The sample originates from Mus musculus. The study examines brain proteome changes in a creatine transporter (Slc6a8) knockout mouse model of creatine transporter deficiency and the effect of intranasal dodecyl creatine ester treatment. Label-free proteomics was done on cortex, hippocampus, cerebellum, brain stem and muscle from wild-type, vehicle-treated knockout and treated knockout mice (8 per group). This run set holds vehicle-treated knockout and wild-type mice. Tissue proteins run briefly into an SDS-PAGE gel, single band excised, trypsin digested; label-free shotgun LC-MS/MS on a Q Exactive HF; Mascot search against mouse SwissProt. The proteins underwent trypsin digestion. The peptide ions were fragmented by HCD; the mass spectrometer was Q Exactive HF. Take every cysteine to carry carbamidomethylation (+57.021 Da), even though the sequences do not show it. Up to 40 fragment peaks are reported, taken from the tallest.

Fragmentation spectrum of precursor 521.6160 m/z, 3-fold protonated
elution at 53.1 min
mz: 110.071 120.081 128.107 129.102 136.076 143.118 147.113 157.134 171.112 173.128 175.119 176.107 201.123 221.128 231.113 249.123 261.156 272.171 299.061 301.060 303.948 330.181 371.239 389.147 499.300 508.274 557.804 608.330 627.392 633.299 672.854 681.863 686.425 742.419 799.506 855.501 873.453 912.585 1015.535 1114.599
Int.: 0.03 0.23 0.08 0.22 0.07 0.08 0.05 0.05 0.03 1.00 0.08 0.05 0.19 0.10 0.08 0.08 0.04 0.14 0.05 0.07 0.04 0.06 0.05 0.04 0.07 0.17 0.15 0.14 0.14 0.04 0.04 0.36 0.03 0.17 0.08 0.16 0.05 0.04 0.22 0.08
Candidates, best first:
1. SIFTVCLDKQVPR, 0.99
Mods: only the fixed ones; Molecular formula: C69H115N19O20S; Precursor mass error: -1.6 ppm; Matched intensity: 77%; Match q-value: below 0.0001; Protein: Carnitine O-acetyltransferase (Crat, P47934); Position in protein: 282-294; Taxon: Mus musculus; Residues whose order the peaks leave open: S1-I2
Matched peaks:
F immonium	120.081
a2	173.128
y1	175.119
b2	201.123
internal FT-CO	221.128
internal FT-H2O	231.113
internal FT	249.123
y2	272.171
b3-H2O	330.181
y3	371.239
internal CLD	389.147
y4	499.300
y8++	508.274
y9++	557.804
y10++	608.330
y5	627.392
y11-H2O++	672.854
y11++	681.863
y6	742.419
y7	855.501
y8	1015.535
y9	1114.599